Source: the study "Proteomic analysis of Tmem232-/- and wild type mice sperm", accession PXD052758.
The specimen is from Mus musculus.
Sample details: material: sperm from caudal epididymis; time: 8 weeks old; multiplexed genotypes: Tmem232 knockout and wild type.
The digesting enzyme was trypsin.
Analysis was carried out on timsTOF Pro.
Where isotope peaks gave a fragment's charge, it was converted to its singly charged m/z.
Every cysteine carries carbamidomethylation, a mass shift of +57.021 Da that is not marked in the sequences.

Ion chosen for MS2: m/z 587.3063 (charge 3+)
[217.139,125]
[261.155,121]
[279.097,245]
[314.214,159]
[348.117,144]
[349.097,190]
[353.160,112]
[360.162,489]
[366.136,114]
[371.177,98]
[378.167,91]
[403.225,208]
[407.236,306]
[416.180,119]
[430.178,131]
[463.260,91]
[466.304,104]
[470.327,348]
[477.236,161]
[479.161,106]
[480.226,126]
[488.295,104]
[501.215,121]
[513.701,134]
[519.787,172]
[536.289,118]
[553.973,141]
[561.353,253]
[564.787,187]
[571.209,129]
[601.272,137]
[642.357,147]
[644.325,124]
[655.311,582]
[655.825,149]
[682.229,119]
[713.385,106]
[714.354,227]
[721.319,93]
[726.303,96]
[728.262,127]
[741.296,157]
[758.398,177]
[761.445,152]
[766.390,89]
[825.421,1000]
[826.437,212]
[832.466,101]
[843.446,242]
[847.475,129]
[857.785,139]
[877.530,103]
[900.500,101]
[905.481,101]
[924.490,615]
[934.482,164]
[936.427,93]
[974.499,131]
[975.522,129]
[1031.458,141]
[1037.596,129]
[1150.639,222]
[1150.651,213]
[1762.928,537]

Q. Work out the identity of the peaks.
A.
217.139 a2
360.162 b3
403.225 y3
655.311 y5
758.398 y13++
825.421 y7
924.490 y8
974.499 b9-H2O
1150.651 y10

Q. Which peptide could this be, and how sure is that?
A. {"LMDYSLLVGIHDVER": "99%"}

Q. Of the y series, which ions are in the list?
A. y3, y5, y7, y8, y10 and y13.